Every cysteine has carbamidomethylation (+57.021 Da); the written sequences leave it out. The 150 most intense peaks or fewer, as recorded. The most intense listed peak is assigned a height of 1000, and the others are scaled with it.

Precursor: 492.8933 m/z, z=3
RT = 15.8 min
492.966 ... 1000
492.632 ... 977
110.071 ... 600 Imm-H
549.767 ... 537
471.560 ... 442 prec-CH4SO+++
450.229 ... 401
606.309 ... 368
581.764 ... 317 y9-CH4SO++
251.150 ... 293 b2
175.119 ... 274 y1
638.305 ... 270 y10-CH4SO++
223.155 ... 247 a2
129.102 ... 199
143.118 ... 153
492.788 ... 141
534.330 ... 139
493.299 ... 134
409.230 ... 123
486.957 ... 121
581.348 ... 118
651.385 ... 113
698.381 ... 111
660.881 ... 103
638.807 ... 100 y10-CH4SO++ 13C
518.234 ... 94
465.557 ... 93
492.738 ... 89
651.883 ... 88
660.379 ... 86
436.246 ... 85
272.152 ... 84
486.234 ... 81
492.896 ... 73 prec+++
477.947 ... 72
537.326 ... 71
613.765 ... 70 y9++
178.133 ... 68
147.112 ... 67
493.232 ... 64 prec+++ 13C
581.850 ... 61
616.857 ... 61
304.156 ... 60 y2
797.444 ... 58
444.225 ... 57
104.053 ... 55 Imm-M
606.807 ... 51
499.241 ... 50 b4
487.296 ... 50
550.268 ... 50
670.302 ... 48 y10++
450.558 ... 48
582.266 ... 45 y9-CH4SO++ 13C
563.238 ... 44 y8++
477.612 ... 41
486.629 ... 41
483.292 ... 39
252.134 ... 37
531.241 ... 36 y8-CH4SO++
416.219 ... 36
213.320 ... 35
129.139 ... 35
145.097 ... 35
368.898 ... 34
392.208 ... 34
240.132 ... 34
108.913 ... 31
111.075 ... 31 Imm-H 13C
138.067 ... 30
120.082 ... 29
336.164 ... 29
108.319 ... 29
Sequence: HLTM(ox)QNEM(ox)RER
Estimated probability: 0.99
Mods: oxidation on M4 and oxidation on M8
Elemental formula: C57H97N21O21S2
Calculated mass: 1475.6609 Da
Share of listed intensity explained: 32%
Cleavages seen: 6 of 10
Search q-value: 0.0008
From protein: Plasminogen receptor (KT) (Plgrkt, Q9D3P8)
Location: 31-41
Organism: Mus musculus
Neutral mass: 1475.658 Da

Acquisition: Material from Mus musculus was analysed. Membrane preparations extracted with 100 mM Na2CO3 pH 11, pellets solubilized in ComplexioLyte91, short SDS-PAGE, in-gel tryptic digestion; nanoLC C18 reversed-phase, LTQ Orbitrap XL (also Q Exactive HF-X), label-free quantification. Experimental condition: genotype: wild type; material: lung; extract: integral membrane fraction (carbonate-extracted); time: adult. Digestion protease: trypsin.